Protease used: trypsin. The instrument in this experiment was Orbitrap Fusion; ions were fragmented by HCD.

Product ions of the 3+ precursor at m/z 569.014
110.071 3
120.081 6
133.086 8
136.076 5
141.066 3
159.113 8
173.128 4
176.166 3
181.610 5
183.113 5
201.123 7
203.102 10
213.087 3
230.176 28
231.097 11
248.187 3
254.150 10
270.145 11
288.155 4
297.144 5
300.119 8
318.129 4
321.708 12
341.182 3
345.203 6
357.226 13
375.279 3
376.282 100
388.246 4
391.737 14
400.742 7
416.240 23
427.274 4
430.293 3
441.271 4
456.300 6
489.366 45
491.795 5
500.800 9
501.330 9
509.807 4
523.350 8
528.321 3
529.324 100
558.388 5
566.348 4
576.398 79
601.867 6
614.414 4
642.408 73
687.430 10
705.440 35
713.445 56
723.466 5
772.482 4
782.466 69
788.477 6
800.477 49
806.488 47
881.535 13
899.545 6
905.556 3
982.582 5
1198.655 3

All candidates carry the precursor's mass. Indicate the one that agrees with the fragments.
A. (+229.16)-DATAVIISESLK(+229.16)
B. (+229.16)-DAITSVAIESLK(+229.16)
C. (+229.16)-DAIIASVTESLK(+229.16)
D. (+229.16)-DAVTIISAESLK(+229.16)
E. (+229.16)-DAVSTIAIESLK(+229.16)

C ((+229.16)-DAIIASVTESLK(+229.16)).

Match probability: 99%
Marked peaks: {"173.13": "internal-VT-CO", "183.11": "internal-VT-H2O", "201.12": "internal-VT", "203.10": "internal-TE-CO", "213.09": "internal-TE-H2O", "231.10": "internal-TE", "345.20": "b1", "376.28": "y1", "388.25": "a2", "416.24": "b2", "489.37": "y2", "501.33": "a3", "529.32": "b3", "558.39": "y3-H2O", "576.40": "y3", "614.41": "a4", "642.41": "b4", "687.43": "y4-H2O", "705.44": "y4", "713.45": "b5", "772.48": "a6", "782.47": "b6-H2O", "788.48": "y5-H2O", "800.48": "b6", "806.49": "y5", "881.54": "b7-H2O", "899.55": "b7", "905.56": "y6", "982.58": "b8-H2O", "1198.66": "b10-H2O"}